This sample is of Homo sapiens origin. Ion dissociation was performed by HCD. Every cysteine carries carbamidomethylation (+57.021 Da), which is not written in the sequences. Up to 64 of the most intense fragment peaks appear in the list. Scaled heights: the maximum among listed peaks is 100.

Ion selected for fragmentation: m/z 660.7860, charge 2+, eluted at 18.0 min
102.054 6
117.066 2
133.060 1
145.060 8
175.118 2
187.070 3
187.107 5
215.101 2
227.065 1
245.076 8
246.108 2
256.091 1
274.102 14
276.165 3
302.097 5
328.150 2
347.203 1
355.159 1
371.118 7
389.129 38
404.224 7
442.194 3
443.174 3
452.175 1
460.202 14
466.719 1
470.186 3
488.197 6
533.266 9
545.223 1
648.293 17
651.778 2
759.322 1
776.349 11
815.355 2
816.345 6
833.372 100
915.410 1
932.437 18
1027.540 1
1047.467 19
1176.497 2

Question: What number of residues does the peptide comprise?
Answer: Peptide length = 13 residues.

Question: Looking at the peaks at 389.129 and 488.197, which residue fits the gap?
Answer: The step is 99.068; valine (V) has residue mass 99.068 and matches it.

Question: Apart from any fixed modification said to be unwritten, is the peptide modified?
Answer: No, there is none to report.

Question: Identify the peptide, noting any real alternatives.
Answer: SGEDVGQDEGATR
ID confidence: 99%

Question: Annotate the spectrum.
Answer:
  102.054 immonium E
  117.066 a2
  145.060 b2
  175.118 y1
  187.070 int. GE
  187.107 int. DV-CO
  215.101 int. DV
  227.065 int. ED-H2O
  245.076 int. ED
  246.108 a3
  256.091 b3-H2O
  274.102 b3
  276.165 y2
  302.097 int. GED
  347.203 y3
  371.118 b4-H2O
  389.129 b4
  404.224 y4
  460.202 a5
  466.719 y9²⁺
  470.186 b5-H2O
  488.197 b5
  533.266 y5
  545.223 b6
  648.293 y6
  651.778 p-H2O²⁺
  759.322 y7-NH3
  776.349 y7
  815.355 y8-H2O
  816.345 y8-NH3
  833.372 y8
  915.410 y9-NH3
  932.437 y9
  1047.467 y10